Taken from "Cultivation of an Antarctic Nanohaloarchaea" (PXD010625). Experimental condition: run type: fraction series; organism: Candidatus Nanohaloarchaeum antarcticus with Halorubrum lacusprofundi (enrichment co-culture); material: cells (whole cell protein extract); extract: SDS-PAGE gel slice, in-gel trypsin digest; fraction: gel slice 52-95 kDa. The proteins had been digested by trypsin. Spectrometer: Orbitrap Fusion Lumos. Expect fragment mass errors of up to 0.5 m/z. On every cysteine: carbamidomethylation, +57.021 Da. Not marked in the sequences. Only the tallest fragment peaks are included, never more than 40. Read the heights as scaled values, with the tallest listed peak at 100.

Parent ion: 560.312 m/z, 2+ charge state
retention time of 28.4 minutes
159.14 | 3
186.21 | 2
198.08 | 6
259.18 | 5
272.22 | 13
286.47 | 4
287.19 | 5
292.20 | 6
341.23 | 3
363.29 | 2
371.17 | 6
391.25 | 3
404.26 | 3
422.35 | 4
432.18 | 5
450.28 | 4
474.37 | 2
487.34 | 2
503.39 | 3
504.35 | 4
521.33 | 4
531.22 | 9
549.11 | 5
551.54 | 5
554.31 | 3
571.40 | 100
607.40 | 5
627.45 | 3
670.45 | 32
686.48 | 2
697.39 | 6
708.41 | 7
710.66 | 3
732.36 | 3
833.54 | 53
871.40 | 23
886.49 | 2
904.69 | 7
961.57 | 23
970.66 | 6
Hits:
1. GTGAYVPVTVR, 0.99
Chemical formula: C50H82N14O15 | Cleavages seen: 6 of 10 | Neutral mass: 1118.609 Da
Interpreted peaks: b2+ = 159.14; b3-H2O+ = 198.08; a4+ = 259.18; b4+ = 287.19; b5-H2O+ = 432.18; b5+ = 450.28; y4+ = 474.37; a6+ = 521.33; b6-H2O+ = 531.22; precursor-H2O++ = 551.54; y5-NH3+ = 554.31; y5+ = 571.40; y6+ = 670.45; y7+ = 833.54; y8-H2O+ = 886.49; y8+ = 904.69; y9+ = 961.57